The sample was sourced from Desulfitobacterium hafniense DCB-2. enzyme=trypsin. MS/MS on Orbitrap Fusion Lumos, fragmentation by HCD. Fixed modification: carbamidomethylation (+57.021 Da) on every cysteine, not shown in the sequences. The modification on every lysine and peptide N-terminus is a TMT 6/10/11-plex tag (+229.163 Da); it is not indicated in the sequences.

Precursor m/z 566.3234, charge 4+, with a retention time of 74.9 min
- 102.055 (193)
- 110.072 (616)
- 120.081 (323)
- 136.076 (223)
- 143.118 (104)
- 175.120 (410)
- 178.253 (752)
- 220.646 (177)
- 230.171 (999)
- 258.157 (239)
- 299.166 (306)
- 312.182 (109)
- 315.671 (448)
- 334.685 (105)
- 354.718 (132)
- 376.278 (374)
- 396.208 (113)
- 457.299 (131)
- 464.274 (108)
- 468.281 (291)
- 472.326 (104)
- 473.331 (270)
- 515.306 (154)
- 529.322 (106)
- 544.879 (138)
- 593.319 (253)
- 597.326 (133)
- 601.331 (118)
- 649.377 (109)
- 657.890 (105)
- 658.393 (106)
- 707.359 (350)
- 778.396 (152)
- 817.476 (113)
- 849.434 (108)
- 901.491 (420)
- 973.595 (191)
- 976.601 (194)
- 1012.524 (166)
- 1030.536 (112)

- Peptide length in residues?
  Number of residues: 16.

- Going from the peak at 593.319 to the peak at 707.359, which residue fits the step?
  Delta = 114.040; match: asparagine (N) (residue mass 114.043).

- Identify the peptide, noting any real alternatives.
  FSENAAVVIKDDRSPR
Probability correct: 0.99

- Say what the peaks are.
  immonium E (102.06) | immonium F (120.08) | y1 (175.12) | cleaved tag (230.17) | y4++ (258.16) | y5++ (315.67) | b2 (464.27) | y4 (515.31) | b3 (593.32) | y9-NH3++ (649.38) | y9++ (657.89) | y9++ iso1 (658.39) | b4 (707.36) | b5 (778.40) | b6 (849.43) | b8-NH3 (1030.54)

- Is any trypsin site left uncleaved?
  Missed sites: 2, after K10 and R13.

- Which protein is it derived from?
  Large ribosomal subunit protein uL14 (rplN, B8G1X6), residues 79 to 94.